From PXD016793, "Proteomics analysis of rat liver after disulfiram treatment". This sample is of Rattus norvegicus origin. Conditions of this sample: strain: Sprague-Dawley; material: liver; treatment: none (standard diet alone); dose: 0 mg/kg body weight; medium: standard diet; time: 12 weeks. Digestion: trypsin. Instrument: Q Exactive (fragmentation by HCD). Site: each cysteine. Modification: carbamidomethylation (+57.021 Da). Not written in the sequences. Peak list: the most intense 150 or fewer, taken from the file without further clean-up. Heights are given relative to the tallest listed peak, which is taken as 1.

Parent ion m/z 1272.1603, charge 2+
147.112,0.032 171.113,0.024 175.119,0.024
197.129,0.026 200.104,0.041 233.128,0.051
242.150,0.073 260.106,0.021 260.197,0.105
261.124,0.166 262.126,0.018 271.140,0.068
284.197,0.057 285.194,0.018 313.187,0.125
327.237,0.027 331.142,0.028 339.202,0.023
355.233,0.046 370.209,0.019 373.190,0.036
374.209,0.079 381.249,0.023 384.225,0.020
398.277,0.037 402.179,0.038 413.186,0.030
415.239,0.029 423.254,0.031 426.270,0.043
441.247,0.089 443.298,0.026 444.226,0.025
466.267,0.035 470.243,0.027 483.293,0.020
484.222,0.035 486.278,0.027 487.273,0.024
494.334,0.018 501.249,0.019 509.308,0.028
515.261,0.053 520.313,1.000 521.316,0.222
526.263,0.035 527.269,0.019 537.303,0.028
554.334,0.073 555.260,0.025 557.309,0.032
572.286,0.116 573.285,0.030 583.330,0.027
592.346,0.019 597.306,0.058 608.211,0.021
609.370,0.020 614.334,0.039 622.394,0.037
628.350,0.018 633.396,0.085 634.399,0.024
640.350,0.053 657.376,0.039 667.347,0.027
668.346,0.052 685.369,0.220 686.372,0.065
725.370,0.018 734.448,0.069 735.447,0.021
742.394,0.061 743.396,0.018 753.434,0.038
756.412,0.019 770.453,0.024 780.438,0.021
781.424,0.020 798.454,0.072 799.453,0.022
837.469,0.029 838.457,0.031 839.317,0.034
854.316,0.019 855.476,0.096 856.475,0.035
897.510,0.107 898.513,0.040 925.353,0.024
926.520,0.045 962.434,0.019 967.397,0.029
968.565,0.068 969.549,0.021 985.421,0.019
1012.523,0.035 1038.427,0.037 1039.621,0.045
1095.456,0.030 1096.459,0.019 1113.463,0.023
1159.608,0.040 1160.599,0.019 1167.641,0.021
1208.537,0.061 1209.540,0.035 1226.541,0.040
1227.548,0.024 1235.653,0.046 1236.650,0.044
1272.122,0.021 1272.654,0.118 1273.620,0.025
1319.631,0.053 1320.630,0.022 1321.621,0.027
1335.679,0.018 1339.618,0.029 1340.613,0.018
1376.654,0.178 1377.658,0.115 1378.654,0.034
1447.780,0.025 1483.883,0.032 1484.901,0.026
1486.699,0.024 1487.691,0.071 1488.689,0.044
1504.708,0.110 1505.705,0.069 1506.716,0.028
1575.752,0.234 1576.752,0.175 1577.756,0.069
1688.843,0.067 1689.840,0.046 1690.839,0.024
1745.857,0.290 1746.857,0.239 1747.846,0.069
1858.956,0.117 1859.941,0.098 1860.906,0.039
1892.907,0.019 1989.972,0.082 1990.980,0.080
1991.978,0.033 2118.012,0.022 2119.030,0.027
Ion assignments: 147.112 [y1 +K], 260.197 [y2 +I], 423.254 [y3 +Y], 520.313 [y4 +P], 633.396 [y5 +I], 734.448 [y6 +T], 897.510 [y7 +Y], 1012.523 [y8 +D], 1159.608 [y9 +F], 1319.631 [y10 +C], 1376.654 [y11 +G], 1504.708 [y12 +Q], 1575.752 [y13 +A], 1688.843 [y14 +L], 1745.857 [y15 +G], 1858.956 [y16 +L], 1989.972 [y17 +M], 2118.012 [y18 +Q], 171.113 [b2 +IG], 284.197 [b3 +I], 355.233 [b4 +A], 426.270 [b5 +A], 554.334 [b6 +Q], 685.369 [b7 +M], 798.454 [b8 +L], 855.476 [b9 +G], 968.565 [b10 +L], 1167.641 [b12 +AQ], 1486.699 [y12-H2O], 1487.691 [y12-NH3], 537.303 [b6-NH3], 668.346 [b7-NH3], 780.438 [b8-H2O], 781.424 [b8-NH3], 837.469 [b9-H2O], 838.457 [b9-NH3], 1892.907 [b18-H2O], 327.237 [a4], 398.277 [a5], 657.376 [a7], 200.104 [internal-AQ], 233.128 [internal-PY-CO], 242.150 [internal-GIA], 260.106 [internal-QM], 261.124 [internal-PY], 271.140 [internal-AAQ], 313.187 [internal-LAQ], 331.142 [internal-AQM], 370.209 [internal-GLAQ], 373.190 [internal-QML], 374.209 [internal-IPY], 384.225 [internal-IAAQ], 402.179 [internal-AAQM], 415.239 [internal-MLGL], 444.226 [internal-AQML], 262.126 [internal-PY 13C], 521.316 [y4 13C], 634.399 [y5 13C], 686.372 [b7 13C], 735.447 [y6 13C], 799.453 [b8 13C], 856.475 [b9 13C], 898.513 [y7 13C], 1320.630 [y10 13C], 1377.658 [y11 13C], 1378.654 [y11 13C2], 1488.689 [y12-NH3 13C], 1505.705 [y12 13C], 1506.716 [y12 13C2], 1576.752 [y13 13C], 1577.756 [y13 13C2], 1689.840 [y14 13C], 1690.839 [y14 13C2], 1746.857 [y15 13C], 1747.846 [y15 13C2], 1990.980 [y17 13C], 1991.978 [y17 13C2], 2119.030 [y18 13C]
Best candidate: IGIAAQMLGLAQGCFDYTIPYIK (prob. 0.99)
Chemical formula: C117H183N27O32S2 | Error: +3.8 ppm | Intensity explained: 72% | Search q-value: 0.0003 | Protein's organism: Rattus norvegicus | Observed mass: 2542.306 Da | Order not shown by the fragments: I1-G2